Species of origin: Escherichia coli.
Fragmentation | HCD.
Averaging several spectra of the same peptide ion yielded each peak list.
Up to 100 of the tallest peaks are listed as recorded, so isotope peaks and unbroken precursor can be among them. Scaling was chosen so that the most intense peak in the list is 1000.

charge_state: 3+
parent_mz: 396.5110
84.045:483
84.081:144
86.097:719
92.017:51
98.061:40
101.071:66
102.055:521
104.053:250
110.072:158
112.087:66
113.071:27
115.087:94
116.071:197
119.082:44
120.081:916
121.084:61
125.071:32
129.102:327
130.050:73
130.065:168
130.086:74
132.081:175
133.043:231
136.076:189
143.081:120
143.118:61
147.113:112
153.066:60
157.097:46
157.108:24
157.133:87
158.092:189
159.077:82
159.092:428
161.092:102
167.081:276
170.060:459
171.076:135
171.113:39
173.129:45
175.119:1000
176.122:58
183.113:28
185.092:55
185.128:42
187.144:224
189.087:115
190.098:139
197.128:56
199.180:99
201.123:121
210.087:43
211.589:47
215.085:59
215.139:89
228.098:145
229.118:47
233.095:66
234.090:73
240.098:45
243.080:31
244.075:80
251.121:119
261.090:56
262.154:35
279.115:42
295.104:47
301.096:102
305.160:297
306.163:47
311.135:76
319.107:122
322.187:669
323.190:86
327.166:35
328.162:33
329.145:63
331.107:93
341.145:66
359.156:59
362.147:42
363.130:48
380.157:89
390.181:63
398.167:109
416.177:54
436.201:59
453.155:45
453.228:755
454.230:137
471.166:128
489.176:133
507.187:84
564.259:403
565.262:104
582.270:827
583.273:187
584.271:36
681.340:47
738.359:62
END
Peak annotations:
y1	175.119
imm(F)	120.081
y4	582.270
y3	453.228
y2	322.187
imm(E)	102.055
imm(E-H2O)	84.045
y4-H2O	564.259
int. GV-CO	129.102
y2-NH3	305.160
imm(M)	104.053
imm(C(cam))	133.043
y1-NH3	158.092
y4 isotope	583.273
y3 isotope	454.230
b2-H2O	171.076
b5-H2O	489.176
int. C(+57.02)TG	319.107
int. VE-CO	201.123
int. MF-CO	251.121
b2	189.087
y4-H2O isotope	565.262
int. C(+57.02)TG-H2O	301.096
a2	161.092
b3-H2O	331.107
y2 isotope	323.190
b5	507.187
int. TG	159.077
int. EM-CO	233.095
imm(R-NH3)	112.087
y6	738.359
imm(F) isotope	121.084
y3-NH3	436.201
y1 isotope	176.122
int. EM	261.090
int. TC(+57.02)T	363.130
int. VE	229.118
y5	681.340
y2-NH3 isotope	306.163
int. GV	157.097
int. MF	279.115
y4 2nd isotope	584.271
int. EM-H2O	243.080
y1-H2O	157.108
Interpretation: STC(+57.02)TGVEMFR [confident, 99%]
Chemical formula: C48H78N14O17S2 | Calculated monoisotopic mass: 1186.5111 Da | Order not shown by the fragments: S1-T2, C3-T4